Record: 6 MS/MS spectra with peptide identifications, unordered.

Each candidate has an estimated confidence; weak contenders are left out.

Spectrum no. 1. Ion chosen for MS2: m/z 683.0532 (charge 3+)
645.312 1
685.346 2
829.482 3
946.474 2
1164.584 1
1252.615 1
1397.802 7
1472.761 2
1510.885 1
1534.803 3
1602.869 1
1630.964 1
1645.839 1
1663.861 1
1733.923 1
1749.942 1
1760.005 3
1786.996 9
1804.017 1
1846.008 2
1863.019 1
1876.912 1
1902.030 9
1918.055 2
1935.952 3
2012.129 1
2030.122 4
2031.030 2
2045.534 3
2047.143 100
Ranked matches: {"ALLFIPRRAPFDLFENK": "highly likely, 90%"}
Protein match: Heat shock protein HSP 90-beta (Hsp90ab1, P11499); Protein positions: 331-347; Stretches of unproven order: A1-L2, I5-D12, N16-K17
Assigned peaks: 1602.87 [y13], 1749.94 [y14], 1863.02 [y15], 1397.80 [b12], 1510.89 [b13], 829.48 [b14++], 1787.00 [b15], 1472.76 [y12-NH3], 1846.01 [y15-NH3], 2047.14 [prec]

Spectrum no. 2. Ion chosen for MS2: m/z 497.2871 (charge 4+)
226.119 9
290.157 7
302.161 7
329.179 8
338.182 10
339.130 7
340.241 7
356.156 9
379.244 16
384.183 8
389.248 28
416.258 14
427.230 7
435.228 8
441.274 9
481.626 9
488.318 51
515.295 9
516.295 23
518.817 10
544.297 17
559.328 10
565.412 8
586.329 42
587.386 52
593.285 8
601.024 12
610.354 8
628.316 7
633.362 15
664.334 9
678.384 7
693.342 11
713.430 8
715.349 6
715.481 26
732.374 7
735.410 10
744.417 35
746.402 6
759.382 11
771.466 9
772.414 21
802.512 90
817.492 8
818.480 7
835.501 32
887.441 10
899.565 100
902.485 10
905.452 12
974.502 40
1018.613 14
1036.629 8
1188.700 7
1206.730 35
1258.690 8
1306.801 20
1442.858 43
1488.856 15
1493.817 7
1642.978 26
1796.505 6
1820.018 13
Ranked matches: {"ANGTTVHVGIHPSKVVITR": "almost certain, 99%"}
Stretches of unproven order: A1-N2, G3-T4, H7-V8, G9-I10, I17-R19
Assigned peaks: 389.25 [y3], 488.32 [y4], 587.39 [y5], 715.48 [y6], 802.51 [y7], 899.57 [y8], 1036.63 [y9], 518.82 [y9++], 1206.73 [y11], 1442.86 [y13], 481.63 [y13+++], 771.47 [y14++], 1642.98 [y15], 601.02 [y17+++], 1018.61 [y9-H2O], 338.18 [TVH internal]

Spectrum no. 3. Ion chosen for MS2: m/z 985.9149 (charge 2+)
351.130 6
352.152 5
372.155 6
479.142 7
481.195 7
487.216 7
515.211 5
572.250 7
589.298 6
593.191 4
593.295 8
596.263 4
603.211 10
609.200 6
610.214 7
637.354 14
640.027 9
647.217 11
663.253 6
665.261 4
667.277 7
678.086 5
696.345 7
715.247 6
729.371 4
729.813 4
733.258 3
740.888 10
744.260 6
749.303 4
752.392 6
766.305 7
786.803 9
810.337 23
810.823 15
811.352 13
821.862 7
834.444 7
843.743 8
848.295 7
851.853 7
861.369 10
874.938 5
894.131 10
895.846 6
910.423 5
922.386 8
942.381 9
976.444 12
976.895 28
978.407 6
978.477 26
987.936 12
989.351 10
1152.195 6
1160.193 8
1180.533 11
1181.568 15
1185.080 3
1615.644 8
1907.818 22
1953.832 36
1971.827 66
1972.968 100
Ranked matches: {"SYTYM[+15.9949]ESDPEDDVYLK": "highly likely, 90%"}
Protein match: Large ribosomal subunit protein uL1m (Mrpl1, Q99N96); Protein positions: 79-94; Stretches of unproven order: Y2-T3, M5-E6, S7-D8, P9-E10, D12-K16
Assigned peaks: 637.35 [y5], 752.39 [y6], 978.48 [y8], 1180.53 [y10], 810.34 [y13++], 942.38 [y15++], 352.15 [b3], 515.21 [b4], 851.85 [y14-H2O++], 487.22 [a4], 976.90 [prec-H2O++]

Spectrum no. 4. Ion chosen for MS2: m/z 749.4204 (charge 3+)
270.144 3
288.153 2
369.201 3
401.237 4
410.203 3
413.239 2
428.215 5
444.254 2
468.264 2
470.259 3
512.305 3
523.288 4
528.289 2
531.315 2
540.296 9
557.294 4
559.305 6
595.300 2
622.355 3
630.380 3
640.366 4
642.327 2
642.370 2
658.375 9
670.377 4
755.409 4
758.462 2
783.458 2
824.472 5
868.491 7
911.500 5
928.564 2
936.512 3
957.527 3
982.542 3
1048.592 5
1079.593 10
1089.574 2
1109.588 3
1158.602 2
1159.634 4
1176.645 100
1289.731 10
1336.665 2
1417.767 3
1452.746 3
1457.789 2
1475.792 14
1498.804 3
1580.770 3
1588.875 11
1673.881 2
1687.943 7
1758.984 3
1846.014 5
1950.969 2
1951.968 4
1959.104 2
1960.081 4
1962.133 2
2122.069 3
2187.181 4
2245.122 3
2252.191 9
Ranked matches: {"SSLLSAVLGELPPASGLVSVHGR": "almost certain, 99%"}
Protein match: ATP-binding cassette sub-family C member 4 (Abcc4, E9Q236); Protein positions: 452-474; Stretches of unproven order: S1-L3, G9-E10, G16-S19, H21-R23
Assigned peaks: 369.20 [y3], 468.26 [y4], 824.47 [y8], 911.50 [y9], 982.54 [y10], 1079.59 [y11], 540.30 [y11++], 1176.65 [y12], 1289.73 [y13], 1475.79 [y15], 1588.88 [y16], 1687.94 [y17], 1758.98 [y18], 1846.01 [y19], 1959.10 [y20], 288.15 [b3], 401.24 [b4], 559.31 [b6], 658.38 [b7], 957.53 [b10], 1457.79 [y15-H2O], 270.14 [b3-H2O], 470.26 [b5-H2O], 640.37 [b7-H2O], 531.32 [a6], 630.38 [a7], 410.20 [PPASG internal], 413.24 [LGEL internal], 523.29 [PPASGL internal]

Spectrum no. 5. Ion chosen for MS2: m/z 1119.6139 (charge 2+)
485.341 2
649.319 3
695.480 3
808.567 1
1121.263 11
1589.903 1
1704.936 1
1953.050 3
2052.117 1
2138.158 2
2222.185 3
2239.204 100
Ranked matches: {"VSVTFDPFC[+57.0215]YLTLPLPLKK": "highly likely, 90%"}
Protein match: Ubiquitin carboxyl-terminal hydrolase 4 (Usp4, P35123); Protein positions: 467-485; Stretches of unproven order: V1-S2, T4-F5, P7-T12, P14-L15, P16-K19
Assigned peaks: 485.34 [y4], 695.48 [y6], 808.57 [y7], 1589.90 [y13], 1704.94 [y14], 1953.05 [y16], 2052.12 [y17], 649.32 [b6]

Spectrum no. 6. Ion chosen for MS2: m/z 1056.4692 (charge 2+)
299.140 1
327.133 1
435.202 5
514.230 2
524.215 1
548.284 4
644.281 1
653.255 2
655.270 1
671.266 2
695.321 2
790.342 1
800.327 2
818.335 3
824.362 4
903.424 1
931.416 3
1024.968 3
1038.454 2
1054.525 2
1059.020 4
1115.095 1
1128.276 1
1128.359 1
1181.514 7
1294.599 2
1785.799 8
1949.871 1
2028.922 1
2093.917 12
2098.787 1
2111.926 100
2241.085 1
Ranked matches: {"YYGGTEFIDELEM[+15.9949]LC[+57.0215]QK": "almost certain, 99%"}
Protein match: Serine hydroxymethyltransferase, cytosolic (Shmt1, P50431); Protein positions: 76-92; Stretches of unproven order: G3-E6, D9-L11, C15-K17
Assigned peaks: 435.20 [y3], 548.28 [y4], 695.32 [y5], 824.36 [y6], 1181.51 [y9], 1294.60 [y10], 1785.80 [y15], 327.13 [b2], 671.27 [b6], 818.34 [b7], 931.42 [b8], 524.22 [b5-H2O], 653.26 [b6-H2O], 800.33 [b7-H2O], 299.14 [a2], 790.34 [a7], 903.42 [a8], 2111.93 [prec]

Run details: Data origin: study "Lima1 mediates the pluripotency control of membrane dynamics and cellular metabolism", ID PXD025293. Material from Mus musculus was analysed. The sample was digested using trypsin. Recorded on timsTOF Pro. Fragments with a clear isotope pattern were recalculated as singly charged ions.